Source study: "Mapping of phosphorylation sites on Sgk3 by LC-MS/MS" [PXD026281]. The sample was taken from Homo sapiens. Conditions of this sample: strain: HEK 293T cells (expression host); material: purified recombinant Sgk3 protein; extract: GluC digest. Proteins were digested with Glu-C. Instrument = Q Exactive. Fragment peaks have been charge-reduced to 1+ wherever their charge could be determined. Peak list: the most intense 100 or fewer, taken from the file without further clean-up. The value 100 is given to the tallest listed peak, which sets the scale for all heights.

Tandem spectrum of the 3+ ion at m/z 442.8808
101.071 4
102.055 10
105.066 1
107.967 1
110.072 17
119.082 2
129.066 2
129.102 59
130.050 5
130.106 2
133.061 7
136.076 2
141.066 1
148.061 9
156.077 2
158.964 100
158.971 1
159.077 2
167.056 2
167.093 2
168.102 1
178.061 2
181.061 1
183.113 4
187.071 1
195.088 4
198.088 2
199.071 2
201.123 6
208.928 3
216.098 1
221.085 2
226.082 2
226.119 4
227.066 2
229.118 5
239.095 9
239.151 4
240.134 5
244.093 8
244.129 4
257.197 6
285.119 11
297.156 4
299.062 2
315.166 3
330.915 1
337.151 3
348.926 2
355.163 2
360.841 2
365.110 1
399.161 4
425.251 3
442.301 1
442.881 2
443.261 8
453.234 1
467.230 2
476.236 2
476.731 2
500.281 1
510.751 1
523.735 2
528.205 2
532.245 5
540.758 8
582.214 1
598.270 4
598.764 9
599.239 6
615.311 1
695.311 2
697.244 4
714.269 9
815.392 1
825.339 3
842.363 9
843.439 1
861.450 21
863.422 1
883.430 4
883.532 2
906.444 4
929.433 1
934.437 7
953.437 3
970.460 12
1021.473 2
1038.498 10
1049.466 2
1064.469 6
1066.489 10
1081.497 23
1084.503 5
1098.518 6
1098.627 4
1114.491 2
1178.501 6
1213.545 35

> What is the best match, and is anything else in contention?
1. IDQKKDAENHE [very strong]

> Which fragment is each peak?
148.061: y1, 285.119: y2, 399.161: y3, 528.205: y4, 599.239: y5, 714.269: y6, 842.363: y7, 970.460: y8, 1098.518: y9, 1213.545: y10, 229.118: b2, 130.050: y1-H2O, 582.214: y5-NH3, 697.244: y6-NH3, 825.339: y7-NH3, 953.437: y8-NH3, 476.731: y8-H2O 2+, 1081.497: y9-NH3, 540.758: y9-H2O 2+, 598.270: y10-H2O 2+, 598.764: y10-NH3 2+, 201.123: a2, 442.881: prec 3+, 315.166: KDA internal, 443.261: KKDA internal, 500.281: DQKK internal, 101.071: immonium Q, 102.055: immonium E, 110.072: immonium H

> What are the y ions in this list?
y1, y2, y3, y4, y5, y6, y7, y8, y9 and y10.

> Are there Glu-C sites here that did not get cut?
1, on the C-terminal side of E8.

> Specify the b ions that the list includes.
b2.